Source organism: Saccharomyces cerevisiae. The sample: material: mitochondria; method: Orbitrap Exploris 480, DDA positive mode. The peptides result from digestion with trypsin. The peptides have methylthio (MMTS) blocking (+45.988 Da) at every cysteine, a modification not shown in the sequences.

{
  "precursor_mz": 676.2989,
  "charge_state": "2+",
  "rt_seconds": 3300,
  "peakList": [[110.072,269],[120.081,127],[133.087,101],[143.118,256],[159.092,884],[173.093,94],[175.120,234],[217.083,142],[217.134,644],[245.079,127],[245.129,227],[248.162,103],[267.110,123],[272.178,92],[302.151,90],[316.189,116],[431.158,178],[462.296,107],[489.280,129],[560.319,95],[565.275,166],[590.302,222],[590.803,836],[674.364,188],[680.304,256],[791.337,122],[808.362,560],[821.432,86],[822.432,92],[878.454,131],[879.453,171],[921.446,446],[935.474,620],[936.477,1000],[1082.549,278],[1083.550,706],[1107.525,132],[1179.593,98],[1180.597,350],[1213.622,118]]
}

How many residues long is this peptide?
Residues: 10.

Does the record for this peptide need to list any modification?
No, none.

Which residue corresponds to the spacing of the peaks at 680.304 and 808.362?
The spacing comes out at 128.058. That corresponds to glutamine (Q), residue mass 128.059.

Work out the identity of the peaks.
ion	m/z
y1	175.120
y4	565.275
y5	680.304
y6	808.362
y7	921.446
y8	1107.525
b2	245.079
b3	431.158
y6-NH3	791.337
a2	217.083
imm. F	120.081
imm. W	159.092

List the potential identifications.
DEWLQDQFDR
Confidence: 99%
Also possible: n/a

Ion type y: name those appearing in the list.
y1, y4, y5, y6, y7 and y8.

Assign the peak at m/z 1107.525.
The ion y8 accounts for m/z 1107.525: the last 8 residues (WLQDQFDR), charge 1+.